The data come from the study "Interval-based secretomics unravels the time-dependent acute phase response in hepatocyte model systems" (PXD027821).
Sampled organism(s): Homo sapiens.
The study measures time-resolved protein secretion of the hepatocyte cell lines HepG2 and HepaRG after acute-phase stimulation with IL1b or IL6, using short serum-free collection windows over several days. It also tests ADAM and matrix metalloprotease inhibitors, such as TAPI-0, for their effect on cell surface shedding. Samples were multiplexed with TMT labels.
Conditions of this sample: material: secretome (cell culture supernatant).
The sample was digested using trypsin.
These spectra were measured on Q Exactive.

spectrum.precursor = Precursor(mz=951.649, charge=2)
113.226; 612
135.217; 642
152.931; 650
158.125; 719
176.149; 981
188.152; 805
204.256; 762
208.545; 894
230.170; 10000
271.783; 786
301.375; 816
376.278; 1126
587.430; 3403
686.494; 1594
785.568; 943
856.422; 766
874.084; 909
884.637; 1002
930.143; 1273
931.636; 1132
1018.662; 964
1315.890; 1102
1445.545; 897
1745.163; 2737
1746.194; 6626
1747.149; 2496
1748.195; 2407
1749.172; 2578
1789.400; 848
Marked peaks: 376.278 -> y1 +K[TMT6plex], 931.636 -> y4 +PTK[TMT6plex], 1018.662 -> y5 +S, 587.430 -> b1 +[TMT6plex]-K[TMT6plex], 686.494 -> b2 +V, 785.568 -> b3 +V, 884.637 -> b4 +V, 230.170 -> tag ion
Peptide call: [TMT6plex]-K[TMT6plex]VVVSPTK[TMT6plex]K[TMT6plex]
Assignment confidence: 99%
Formula: C77[13C]16H164N16[15N]4O20
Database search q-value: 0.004
Residues whose order the peaks leave open: P6-K8